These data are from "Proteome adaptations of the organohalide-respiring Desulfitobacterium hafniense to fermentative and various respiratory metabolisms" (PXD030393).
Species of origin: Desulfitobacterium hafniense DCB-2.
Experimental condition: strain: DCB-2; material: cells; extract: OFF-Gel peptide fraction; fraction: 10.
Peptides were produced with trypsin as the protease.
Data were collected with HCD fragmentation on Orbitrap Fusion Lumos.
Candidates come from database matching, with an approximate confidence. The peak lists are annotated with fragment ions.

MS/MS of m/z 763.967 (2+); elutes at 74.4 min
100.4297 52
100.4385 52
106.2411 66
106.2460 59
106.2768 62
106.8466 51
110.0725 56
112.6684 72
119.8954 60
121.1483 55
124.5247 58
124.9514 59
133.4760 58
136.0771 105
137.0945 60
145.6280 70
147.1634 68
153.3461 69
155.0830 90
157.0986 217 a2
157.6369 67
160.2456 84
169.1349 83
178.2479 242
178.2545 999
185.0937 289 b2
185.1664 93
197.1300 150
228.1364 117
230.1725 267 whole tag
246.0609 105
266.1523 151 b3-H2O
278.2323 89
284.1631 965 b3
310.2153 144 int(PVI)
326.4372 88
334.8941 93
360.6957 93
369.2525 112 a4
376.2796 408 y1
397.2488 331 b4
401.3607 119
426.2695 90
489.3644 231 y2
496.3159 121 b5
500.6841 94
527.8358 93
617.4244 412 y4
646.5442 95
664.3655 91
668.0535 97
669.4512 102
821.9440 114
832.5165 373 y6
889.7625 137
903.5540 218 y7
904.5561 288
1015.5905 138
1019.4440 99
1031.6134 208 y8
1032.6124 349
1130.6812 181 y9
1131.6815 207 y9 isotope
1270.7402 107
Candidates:
1. SPVIVQASQGAIK[TMT6plex]	99%
Modifications: a TMT 6/10/11-plex tag on K13; Explained intensity: 47%; Backbone bonds with an ion: 9 of 12; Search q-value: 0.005; From protein: Fructose-1,6-bisphosphate aldolase, class II (Dhaf_4839, B8FZ82); Residues: 43-55; Measured neutral mass: 1525.919 Da; Residues whose order the peaks leave open: S1-P2, S8-Q9, G10-A11